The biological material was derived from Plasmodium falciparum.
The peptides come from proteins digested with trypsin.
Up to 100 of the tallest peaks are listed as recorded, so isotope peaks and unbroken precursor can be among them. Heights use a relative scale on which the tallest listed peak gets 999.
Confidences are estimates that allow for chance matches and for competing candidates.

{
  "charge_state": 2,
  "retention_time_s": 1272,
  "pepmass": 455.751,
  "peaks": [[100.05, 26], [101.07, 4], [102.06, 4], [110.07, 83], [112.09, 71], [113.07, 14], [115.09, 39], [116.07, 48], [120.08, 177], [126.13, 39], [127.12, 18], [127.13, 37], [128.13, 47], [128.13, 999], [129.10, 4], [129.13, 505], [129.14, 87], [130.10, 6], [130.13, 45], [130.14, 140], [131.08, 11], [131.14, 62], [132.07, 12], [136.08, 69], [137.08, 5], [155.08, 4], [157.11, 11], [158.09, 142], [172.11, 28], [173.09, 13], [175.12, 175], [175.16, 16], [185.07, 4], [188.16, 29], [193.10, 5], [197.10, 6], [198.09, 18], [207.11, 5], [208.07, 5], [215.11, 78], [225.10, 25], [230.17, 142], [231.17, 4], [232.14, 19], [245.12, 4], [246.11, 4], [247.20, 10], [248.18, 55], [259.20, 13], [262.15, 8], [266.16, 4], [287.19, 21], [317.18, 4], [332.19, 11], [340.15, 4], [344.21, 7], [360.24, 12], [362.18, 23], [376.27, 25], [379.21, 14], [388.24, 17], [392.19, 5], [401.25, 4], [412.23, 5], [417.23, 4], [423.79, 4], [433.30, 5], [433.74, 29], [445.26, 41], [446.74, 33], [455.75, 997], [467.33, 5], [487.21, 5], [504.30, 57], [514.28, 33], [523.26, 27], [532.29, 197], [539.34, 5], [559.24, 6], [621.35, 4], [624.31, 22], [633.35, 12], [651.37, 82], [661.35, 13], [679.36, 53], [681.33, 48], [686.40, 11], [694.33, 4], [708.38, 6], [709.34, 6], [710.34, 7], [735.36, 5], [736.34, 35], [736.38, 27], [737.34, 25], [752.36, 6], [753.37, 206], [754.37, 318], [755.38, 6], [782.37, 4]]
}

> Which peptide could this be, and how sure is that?
(tmt)-GTGSFGR
Chance of being right: 0.99
Competing matches: n/a

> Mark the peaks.
y1 = 175.12, y2 = 232.14, y3 = 379.21, y5 = 523.26, y6 = 624.31, b1 = 287.19, b2 = 388.24, b3 = 445.26, b4 = 532.29, b5 = 679.36, b6 = 736.38, y1-H2O = 157.11, y1-NH3 = 158.09, y2-NH3 = 215.11, y3-NH3 = 362.18, b4-H2O = 514.28, b5-H2O = 661.35, a1 = 259.20, a2 = 360.24, a4 = 504.30, a5 = 651.37, a6 = 708.38, prec-H2O++ = 446.74, prec++ = 455.75, int TGS = 246.11, imm(R-NH3) = 112.09, imm(F) = 120.08, intact tag = 230.17, reporter = 126.13, reporter = 127.12, reporter = 127.13, reporter = 128.13, reporter = 128.13, reporter = 129.13, reporter = 129.14, reporter = 130.13, reporter = 130.14, reporter = 131.14, intact tag M+1 = 231.17

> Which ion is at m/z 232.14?
That's y2 at m/z 232.14, in other words the last 2 residues (GR), charge 1+.

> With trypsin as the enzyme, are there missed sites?
Zero.